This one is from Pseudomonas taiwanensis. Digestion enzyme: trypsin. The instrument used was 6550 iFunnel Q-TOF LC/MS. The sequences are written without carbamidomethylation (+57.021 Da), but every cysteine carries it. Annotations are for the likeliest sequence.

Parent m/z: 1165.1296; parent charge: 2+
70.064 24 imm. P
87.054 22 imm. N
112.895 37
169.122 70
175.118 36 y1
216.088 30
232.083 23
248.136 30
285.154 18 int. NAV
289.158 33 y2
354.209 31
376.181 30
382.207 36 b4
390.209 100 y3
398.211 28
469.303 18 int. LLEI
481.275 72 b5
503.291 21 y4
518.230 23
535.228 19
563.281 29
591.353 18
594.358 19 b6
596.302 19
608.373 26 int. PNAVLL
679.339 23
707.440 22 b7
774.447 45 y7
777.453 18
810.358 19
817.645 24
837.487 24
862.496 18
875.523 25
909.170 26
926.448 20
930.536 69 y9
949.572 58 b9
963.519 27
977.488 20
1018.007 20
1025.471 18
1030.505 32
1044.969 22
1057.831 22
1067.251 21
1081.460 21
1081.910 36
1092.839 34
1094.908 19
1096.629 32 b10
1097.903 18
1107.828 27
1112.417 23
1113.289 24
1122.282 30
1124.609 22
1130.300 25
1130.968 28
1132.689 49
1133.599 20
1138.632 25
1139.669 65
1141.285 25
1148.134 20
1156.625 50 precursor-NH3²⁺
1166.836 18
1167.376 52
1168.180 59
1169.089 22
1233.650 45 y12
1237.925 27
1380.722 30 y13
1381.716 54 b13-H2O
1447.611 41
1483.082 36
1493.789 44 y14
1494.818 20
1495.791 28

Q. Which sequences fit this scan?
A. VPNAVLLEIFTDSGVGTLITNR
Estimated probability: 99%

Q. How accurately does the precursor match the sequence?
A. With a calculated m/z of 1165.1417, the error comes to -10.4 ppm.

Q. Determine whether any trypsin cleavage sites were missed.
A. No missed sites.

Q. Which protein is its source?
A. Acetylglutamate kinase (argB, A0ABR6V5Z2), residues 277 to 298.